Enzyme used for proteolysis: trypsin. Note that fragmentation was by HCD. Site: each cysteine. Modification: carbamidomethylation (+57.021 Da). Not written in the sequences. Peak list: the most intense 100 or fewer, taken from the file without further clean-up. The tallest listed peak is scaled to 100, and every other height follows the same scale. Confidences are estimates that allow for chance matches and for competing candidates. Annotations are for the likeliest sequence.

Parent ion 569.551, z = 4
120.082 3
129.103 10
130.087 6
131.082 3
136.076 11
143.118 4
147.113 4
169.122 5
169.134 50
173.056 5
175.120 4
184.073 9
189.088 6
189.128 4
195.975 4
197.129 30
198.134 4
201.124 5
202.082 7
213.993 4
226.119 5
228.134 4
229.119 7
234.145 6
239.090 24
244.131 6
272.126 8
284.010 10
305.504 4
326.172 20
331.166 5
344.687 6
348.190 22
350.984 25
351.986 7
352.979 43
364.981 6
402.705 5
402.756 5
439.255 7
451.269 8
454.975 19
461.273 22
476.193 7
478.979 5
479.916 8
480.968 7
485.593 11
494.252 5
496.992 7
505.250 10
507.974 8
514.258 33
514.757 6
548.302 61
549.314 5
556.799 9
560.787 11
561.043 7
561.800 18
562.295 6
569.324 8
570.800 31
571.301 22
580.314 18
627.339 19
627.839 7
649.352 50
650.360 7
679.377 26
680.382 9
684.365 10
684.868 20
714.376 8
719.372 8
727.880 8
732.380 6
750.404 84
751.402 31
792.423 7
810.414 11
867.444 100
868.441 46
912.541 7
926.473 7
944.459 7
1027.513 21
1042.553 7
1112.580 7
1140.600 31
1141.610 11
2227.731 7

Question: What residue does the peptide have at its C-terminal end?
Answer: Lysine [K].

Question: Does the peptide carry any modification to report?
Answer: None.

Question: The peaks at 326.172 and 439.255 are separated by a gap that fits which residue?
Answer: Observed difference: 113.083. Matching residue: leucine or isoleucine (L/I). Residue mass: 113.084.

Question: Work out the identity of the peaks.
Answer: 147.113 [y1]; 234.145 [y2]; 348.190 [y3]; 461.273 [y4]; 548.302 [y5]; 649.352 [y6]; 750.404 [y7]; 197.129 [b2]; 326.172 [b3]; 439.255 [b4]; 926.473 [b8]; 1027.513 [b9]; 514.258 [b9++]; 1140.600 [b10]; 627.339 [b11++]; 684.365 [b12++]; 727.880 [b13++]; 129.103 [y1-H2O]; 130.087 [y1-NH3]; 331.166 [y3-NH3]; 732.380 [y7-H2O]; 402.705 [y8-NH3++]; 505.250 [b9-H2O++]; 561.800 [b10-H2O++]; 562.295 [b10-NH3++]; 719.372 [b13-NH3++]; 169.134 [a2]; 184.073 [int. NS-H2O]; 189.088 [int. TS]; 201.124 [int. LS]; 202.082 [int. NS]; 228.134 [int. LN]; 229.119 [int. VE]; 198.134 [b2 13C]; 514.757 [b9++ 13C]; 627.839 [b11++ 13C]; 650.360 [y6 13C]; 751.402 [y7 13C]; 1141.610 [b10 13C]

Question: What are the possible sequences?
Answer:
#1 PVELSDRETLLNSATTSLNSK [0.99]

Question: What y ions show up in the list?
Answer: y1, y2, y3, y4, y5, y6 and y7.

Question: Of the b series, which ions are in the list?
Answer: b2, b3, b4, b8, b9, b10, b11, b12 and b13.

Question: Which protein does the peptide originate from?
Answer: T-complex protein 1 subunit delta (CCT4, P50991), residues 154 to 174.